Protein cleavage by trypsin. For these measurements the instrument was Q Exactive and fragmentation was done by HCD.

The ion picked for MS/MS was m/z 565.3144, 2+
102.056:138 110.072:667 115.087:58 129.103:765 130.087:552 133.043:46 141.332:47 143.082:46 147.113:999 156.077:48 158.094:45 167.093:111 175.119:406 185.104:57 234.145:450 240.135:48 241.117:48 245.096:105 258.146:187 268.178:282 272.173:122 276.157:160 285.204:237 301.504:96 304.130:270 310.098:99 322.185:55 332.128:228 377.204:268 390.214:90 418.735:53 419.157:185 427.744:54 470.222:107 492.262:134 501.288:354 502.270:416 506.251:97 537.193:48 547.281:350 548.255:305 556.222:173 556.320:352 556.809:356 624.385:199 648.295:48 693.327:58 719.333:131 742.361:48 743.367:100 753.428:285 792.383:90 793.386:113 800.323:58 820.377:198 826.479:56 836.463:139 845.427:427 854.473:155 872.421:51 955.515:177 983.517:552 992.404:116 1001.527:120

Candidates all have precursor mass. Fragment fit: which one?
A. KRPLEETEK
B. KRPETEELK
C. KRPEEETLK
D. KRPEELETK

A (KRPLEETEK). Matched b and y ions by option: 13 for A, 6 for B, 6 for C and 8 for D.

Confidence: very strong
Annotated peaks: imm. E 102.056, y1-18 129.103, y1-17 130.087, y1 147.113, y2-18 258.146, b2-17 268.178, y2 276.157, b2 285.204, y3 377.204, b7-18^2 418.735, b7^2 427.744, b8^2 492.262, y4 506.251, b5 624.385, b6 753.428, a7 826.479, b7-18 836.463, y7 845.427, b7 854.473, b8 983.517, y8 1001.527